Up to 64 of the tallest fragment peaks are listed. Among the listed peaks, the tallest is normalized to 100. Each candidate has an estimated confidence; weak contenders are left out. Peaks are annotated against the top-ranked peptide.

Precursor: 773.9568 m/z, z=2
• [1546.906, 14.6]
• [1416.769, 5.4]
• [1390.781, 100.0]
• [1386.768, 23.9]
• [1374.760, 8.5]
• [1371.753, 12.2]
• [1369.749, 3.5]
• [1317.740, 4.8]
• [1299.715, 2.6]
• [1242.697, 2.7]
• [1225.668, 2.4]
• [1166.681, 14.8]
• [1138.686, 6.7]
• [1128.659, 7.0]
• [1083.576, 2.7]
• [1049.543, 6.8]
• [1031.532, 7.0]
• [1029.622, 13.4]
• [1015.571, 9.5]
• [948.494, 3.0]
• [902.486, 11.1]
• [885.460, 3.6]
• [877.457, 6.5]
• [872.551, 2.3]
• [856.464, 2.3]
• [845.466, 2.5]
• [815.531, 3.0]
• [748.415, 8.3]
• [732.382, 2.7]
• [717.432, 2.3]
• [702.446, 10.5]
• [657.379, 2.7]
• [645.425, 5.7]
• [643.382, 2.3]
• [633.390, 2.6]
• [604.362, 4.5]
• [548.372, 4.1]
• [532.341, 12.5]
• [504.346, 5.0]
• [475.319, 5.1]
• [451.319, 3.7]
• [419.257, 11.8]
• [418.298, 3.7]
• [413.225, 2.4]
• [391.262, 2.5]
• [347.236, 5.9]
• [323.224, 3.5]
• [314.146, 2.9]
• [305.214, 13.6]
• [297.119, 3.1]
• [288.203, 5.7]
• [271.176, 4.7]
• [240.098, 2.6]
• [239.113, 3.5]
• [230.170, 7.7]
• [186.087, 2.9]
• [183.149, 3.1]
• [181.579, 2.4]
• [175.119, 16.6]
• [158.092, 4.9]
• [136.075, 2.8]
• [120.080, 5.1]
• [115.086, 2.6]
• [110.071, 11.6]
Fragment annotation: y1 = 175.119 | precursor = 1546.906 | whole tag = 305.214 | b2 = 532.341 | b1 = 419.257 | y8 = 902.486 | b4 = 702.446 | y9 = 1015.571 | b8 = 1128.659 | b3 = 645.425 | y2 = 288.203 | a2 = 504.346 | y1-NH3 = 158.092 | y2-NH3 = 271.176 | y8-NH3 = 885.460 | b5 = 815.531 | int. GQQ = 314.146 | y6 = 732.382 | a1 = 391.262 | y7 = 845.466 | b6 = 872.551
ID: [TMTpro]-NLLGLGQQMLR, 99%
Formula: C61[13C]7H120N18[15N]2O18S; Precursor mass error: +0.3 ppm; Explained intensity: 32%; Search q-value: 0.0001; Protein: High affinity cationic amino acid transporter 1 (Slc7a1, Q09143); Location: 5-15

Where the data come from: The specimen is from Mus musculus. Experimental condition: material: chondrocytes; extract: total protein (unenriched); fraction: 08. The protein sample was treated with trypsin for digestion. These spectra were measured on Orbitrap Fusion Lumos.